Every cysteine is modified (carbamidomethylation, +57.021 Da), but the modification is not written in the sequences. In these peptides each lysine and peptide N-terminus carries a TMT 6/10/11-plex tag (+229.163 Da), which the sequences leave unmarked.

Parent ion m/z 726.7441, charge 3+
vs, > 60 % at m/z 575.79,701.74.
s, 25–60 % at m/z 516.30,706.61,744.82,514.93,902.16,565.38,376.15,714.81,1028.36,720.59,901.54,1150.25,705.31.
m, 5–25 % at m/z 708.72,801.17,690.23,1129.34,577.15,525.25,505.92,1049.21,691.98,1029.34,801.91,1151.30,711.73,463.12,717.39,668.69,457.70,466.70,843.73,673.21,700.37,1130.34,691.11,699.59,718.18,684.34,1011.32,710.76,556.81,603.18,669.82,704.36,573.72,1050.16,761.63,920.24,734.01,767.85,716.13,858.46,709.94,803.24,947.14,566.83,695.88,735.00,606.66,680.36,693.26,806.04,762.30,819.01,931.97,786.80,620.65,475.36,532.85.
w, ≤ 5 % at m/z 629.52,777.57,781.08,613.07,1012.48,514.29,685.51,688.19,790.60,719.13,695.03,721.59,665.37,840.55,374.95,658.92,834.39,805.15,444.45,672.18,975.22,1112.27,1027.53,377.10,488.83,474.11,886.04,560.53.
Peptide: GSNPYTTVTPQIINSK
P(correct): 99%
Other candidates: nothing close
Modifications: only the fixed ones
Formula: C91[13C]8H162N22[15N]2O30
Calculated mass: 2177.2098 Da
Share of listed intensity explained: 50%
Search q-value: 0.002
Protein's organism: Mus musculus
Observed mass: 2177.210 Da
Specificity: one end was not made by the enzyme
Fragment annotation: b9++ = 575.79, b8-H2O++ = 516.30, b12++ = 744.82, y7++ = 514.93, b15++ = 902.16, y8++ = 565.38, y1 = 376.15, y7 = 1028.36, parent-H2O+++ = 720.59, b9 = 1150.25, b13++ = 801.17, y4 = 690.23, y8 = 1129.34, y3 = 577.15, b8++ = 525.25, b8 = 1049.21, y7 13C = 1029.34, b9 13C = 1151.30, y2 = 463.12, y4-NH3 = 673.21, y8 13C = 1130.34, y4 13C = 691.11, y7-NH3 = 1011.32, b8 13C = 1050.16, y5 = 803.24, y7-NH3 13C = 1012.48, y4-H2O = 672.18, y1 13C = 377.10

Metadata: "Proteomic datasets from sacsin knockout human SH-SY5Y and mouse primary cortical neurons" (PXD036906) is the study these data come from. Source species: Mus musculus. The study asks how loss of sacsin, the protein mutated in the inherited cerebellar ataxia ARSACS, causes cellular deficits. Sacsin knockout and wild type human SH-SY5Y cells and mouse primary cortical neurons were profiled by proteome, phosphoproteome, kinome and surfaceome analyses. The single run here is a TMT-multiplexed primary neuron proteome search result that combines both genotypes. Protein cleavage by trypsin. Fragmentation type: CID. Low-resolution MS/MS; allow 0.5 m/z on fragment masses.